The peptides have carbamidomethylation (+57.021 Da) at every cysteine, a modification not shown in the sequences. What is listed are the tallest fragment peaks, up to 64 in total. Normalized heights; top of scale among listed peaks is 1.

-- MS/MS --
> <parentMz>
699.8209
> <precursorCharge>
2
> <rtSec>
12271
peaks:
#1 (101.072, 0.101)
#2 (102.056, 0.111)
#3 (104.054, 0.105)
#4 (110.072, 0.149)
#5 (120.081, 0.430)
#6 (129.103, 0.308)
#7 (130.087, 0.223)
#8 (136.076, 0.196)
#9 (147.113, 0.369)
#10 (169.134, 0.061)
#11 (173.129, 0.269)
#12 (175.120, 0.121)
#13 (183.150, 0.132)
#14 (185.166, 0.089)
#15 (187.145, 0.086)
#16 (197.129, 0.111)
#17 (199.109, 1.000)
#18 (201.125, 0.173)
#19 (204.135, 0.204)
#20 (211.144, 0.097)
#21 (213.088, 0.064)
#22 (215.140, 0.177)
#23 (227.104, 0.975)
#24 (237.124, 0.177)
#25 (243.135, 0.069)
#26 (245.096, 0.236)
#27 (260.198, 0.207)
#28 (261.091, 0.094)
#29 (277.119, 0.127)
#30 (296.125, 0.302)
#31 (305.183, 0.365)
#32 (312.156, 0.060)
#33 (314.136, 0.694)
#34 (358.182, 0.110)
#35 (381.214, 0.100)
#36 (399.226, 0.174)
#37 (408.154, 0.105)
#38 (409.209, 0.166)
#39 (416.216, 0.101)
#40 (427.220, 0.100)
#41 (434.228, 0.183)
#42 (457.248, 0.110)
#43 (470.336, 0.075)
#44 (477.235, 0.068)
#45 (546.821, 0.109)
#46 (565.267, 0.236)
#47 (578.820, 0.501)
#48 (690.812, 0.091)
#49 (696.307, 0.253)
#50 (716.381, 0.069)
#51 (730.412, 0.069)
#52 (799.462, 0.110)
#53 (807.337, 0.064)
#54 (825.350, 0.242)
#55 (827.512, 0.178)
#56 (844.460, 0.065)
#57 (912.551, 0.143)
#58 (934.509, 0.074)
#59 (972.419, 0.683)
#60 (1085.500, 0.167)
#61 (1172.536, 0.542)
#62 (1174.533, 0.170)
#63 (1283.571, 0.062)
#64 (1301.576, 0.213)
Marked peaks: y1 +K at 147.113; y2 +G at 204.135; y3 +T at 305.183; y4 +E at 434.228; y5 +M at 565.267; y6 +M at 696.307; y7 +E at 825.350; y8 +F at 972.419; y9 +I at 1085.500; y10 +S at 1172.536; y11 +E at 1301.576; b2 +PE at 227.104; b3 +S at 314.136; b4 +I at 427.220; y1-H2O at 129.103; y1-NH3 at 130.087; y4-H2O at 416.216; y7-H2O at 807.337; y11-H2O at 1283.571; b3-H2O at 296.125; b4-H2O at 409.209; a2 at 199.109; a4 at 399.226; prec-H2O++ at 690.812; SI-CO internal at 173.129; SI internal at 201.125; EM internal at 261.091; FE internal at 277.119; ESIF internal at 477.235; Imm-E at 102.056; Imm-M at 104.054; Imm-F at 120.081
Suggested sequence: PESIFEMMETGK (99%)
Modified residues: none | Error: +4.7 ppm | Protein: Exosome complex component RRP42 (EXOSC7, Q15024) | Protein's organism: Homo sapiens | Stretches of unproven order: none

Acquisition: Species of origin: Homo sapiens. Experimental condition: material: cell line; strain: A2780. MS2 fragmentation method: HCD.